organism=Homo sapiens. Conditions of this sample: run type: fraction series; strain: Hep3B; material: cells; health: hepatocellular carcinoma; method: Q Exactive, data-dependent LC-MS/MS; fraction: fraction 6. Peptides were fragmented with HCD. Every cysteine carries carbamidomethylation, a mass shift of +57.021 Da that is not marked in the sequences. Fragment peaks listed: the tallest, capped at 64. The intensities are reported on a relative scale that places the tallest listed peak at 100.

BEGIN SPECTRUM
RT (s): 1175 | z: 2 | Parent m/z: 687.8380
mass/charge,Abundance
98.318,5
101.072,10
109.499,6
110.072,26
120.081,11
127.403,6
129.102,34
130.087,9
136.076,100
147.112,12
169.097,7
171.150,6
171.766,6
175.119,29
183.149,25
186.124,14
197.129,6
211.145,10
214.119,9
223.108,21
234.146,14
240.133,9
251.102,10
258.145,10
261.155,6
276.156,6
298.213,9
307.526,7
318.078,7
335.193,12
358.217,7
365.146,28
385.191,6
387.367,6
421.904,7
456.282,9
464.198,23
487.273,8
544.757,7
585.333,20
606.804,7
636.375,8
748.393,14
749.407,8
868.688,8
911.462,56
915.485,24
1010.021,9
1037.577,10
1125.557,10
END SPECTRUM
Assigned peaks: 110.072 imm H, 129.102 y1-H2O, 130.087 y1-NH3, 136.076 imm Y, 147.112 y1, 186.124 int NV-CO, 214.119 int NV, 223.108 a2, 234.146 y2, 251.102 b2, 335.193 y3, 365.146 b3, 464.198 b7++, 585.333 y5, 748.393 y6, 911.462 y7
Best hit: YSNVYYHITSK
Conf.: 0.99
Modified residues: none
Elemental formula: C64H91N15O19
Error: -0.1 ppm
Intensity explained: 56%
Bonds covered: 9 of 10
From protein: Chromosome alignment-maintaining phosphoprotein 1 (CHAMP1, Q96JM3)
Taxon: Homo sapiens
Measured neutral mass: 1373.661 Da
Order not shown by the fragments: Y1-S2